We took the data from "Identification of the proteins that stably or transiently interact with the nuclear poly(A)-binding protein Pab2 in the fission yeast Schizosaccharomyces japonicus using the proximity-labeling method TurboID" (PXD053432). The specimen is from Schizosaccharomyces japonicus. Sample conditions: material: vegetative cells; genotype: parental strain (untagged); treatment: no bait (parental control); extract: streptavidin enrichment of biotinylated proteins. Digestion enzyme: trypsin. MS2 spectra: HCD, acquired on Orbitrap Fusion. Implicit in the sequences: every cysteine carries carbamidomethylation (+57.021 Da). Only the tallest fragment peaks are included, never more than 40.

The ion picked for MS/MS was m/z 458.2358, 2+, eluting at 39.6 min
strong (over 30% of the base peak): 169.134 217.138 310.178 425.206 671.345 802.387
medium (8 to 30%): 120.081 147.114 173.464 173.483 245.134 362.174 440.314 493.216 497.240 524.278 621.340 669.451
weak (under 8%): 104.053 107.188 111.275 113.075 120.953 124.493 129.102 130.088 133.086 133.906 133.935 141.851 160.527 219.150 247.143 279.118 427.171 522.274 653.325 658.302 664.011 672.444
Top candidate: IMFVDYK - very high, 99%
Modifications: none
Chemical formula: C44H66N8O11S
Theoretical neutral mass: 914.4572 Da
Precursor error: -0.1 ppm
Cleavages seen: 6 of 6
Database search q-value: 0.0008
Taxon: Schizosaccharomyces japonicus
Residues the ladder does not order: none
Fragment annotation:
104.053,Imm-M
120.081,Imm-F
129.102,y1-H2O
130.088,y1-NH3
147.114,y1
217.138,a2
245.134,b2
279.118,internal MF
310.178,y2
362.174,internal FVD
425.206,y3
493.216,internal MFVD
524.278,y4
671.345,y5
802.387,y6